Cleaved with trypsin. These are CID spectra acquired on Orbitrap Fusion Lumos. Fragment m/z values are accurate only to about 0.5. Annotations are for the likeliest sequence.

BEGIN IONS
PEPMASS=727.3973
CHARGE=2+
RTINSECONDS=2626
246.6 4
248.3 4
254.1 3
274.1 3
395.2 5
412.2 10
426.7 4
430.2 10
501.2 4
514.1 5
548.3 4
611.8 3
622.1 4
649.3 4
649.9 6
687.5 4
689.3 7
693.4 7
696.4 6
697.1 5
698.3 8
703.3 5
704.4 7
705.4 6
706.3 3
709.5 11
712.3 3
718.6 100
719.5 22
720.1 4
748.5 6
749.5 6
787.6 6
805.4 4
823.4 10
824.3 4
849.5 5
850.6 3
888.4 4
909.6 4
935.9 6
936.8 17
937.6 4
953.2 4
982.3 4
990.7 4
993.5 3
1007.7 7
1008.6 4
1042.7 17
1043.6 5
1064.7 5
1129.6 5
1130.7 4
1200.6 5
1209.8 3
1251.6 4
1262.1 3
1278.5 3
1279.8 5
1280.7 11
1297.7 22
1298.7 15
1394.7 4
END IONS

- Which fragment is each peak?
  - y9, 787.6
- y10, 888.4
- y12, 1042.7
- y13, 1129.6
- y14, 1200.6
- y15, 1297.7
- b2, 254.1
- b4, 412.2
- b9, 823.4
- b10, 936.8
- b11, 1007.7
- b12, 1064.7
- y5-NH3, 430.2
- y6-NH3, 501.2
- y15-NH3, 1280.7
- b4-NH3, 395.2
- b6-H2O, 548.3
- b9-H2O, 805.4
- b11-NH3, 990.7
- precursor-H2O^2, 718.6
- b9 13C, 824.3
- b10 13C, 937.6
- b11 13C, 1008.6
- y12 13C, 1043.6
- y13 13C, 1130.7
- y15 13C, 1298.7

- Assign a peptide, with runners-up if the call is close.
  RPASPGTGVIAGGSAR
Chance of being right: 0.99

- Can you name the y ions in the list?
  y9, y10, y12, y13, y14 and y15.

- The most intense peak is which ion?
  m/z 718.6 is assigned as precursor-H2O^2, that is, the whole peptide after loss of water.

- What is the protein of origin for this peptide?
  Small ribosomal subunit protein uS5 (rpsE, U1ETP5), residues 118 to 133.

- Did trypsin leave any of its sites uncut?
  No.